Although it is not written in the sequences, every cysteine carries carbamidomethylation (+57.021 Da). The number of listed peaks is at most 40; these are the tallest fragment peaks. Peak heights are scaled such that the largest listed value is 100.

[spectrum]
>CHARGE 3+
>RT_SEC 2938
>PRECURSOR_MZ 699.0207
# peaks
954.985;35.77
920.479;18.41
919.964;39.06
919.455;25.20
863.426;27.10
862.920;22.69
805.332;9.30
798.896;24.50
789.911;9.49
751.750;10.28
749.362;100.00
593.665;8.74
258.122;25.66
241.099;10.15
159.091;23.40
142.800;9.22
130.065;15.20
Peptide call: WALQVPGFRPEWHCGVR - very likely
Chemical formula: C97H139N29O22S
Monoisotopic mass: 2094.0370 Da
Error: +1.6 ppm
Bonds covered: 5 of 16
Protein match: Probable glycylpeptide N-tetradecanoyltransferase (nmt-1, P46548)
Location: 152-168
Order not shown by the fragments: P6-R17
Explained peaks: 749.362 (y12^2), 798.896 (y13^2), 862.920 (y14^2), 919.455 (y15^2), 954.985 (y16^2), 258.122 (b2), 159.091 (imm. W), 863.426 (y14^2 isotope), 919.964 (y15^2 isotope)

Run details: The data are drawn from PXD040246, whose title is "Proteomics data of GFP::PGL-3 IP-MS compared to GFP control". Source species: Caenorhabditis elegans. Recorded for this sample: material: embryos; treatment: heat stress (26 °C); extract: GFP-Trap immunoprecipitation. Enzyme: trypsin. The mass spectrometer used was Orbitrap Exploris 480, with HCD as the fragmentation method.